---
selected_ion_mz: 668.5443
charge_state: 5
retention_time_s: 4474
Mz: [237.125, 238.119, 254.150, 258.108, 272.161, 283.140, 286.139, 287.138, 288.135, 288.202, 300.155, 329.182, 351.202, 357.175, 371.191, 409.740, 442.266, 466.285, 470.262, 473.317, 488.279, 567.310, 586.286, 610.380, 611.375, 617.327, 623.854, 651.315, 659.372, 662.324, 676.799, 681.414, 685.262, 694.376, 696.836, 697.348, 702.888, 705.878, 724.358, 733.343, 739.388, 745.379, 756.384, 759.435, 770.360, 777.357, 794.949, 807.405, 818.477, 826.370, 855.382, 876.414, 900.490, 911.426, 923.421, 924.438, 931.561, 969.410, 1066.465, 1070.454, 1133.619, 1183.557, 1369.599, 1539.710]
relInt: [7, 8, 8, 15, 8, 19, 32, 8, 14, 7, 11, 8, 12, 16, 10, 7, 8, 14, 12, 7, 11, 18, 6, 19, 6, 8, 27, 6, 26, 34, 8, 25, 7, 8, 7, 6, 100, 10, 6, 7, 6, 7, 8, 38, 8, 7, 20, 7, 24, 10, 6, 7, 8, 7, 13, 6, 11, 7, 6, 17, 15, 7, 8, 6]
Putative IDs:
1. VADALTNAVAHVDDM[Oxidation]PNALSALSDLHAHK[Carbamidomethyl]LR: medium, 80%
2. VADALTNAVAHVDDM[Oxidation]PNALSALSDLHAH[Carbamidomethyl]KLR: very low, 10%
Too few site-determining ions to place the modification firmly.
Taxon: Homo sapiens | Precursor neutral mass: 3337.685 Da
Fragment matches, taking the likeliest candidate:
| m/z | ion |
|---|---|
| 288.202 | y_2 |
| 473.317 | y_3 |
| 610.380 | y_4 |
| 681.414 | y_5 |
| 818.477 | y_6 |
| 409.740 | y_6(2+) |
| 931.561 | y_7 |
| 466.285 | y_7(2+) |
| 1133.619 | y_9 |
| 567.310 | y_9(2+) |
| 623.854 | y_10(2+) |
| 659.372 | y_11(2+) |
| 702.888 | y_12(2+) |
| 759.435 | y_13(2+) |
| 794.949 | y_14(2+) |
| 900.490 | y_16(2+) |
| 286.139 | b_3 |
| 357.175 | b_4 |
| 470.262 | b_5 |
| 756.384 | b_8 |
| 696.836 | b_14(2+) |
| 1539.710 | b_15 |
| 770.360 | b_15(2+) |
| 911.426 | b_18(2+) |
| 694.376 | y_12-NH3(2+) |
| 329.182 | a_4 |
| 442.266 | a_5 |
| 254.150 | ALS-H2O internal |
| 258.108 | ADA internal |
| 272.161 | ALS internal |
| 283.140 | PNA internal |
| 300.155 | DAL internal |
| 371.191 | ADAL internal |

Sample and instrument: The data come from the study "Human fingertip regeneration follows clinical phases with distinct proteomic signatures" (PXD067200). Material from Homo sapiens was analysed. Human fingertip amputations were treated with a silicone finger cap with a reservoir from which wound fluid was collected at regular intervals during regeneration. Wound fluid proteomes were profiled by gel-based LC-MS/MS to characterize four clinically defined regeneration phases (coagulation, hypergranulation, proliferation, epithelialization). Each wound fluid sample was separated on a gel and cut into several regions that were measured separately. The sample: material: wound fluid; clinical group: fingertip amputation wound; treatment: silicone finger cap. Proteolysis: trypsin. Run on Q Exactive HF.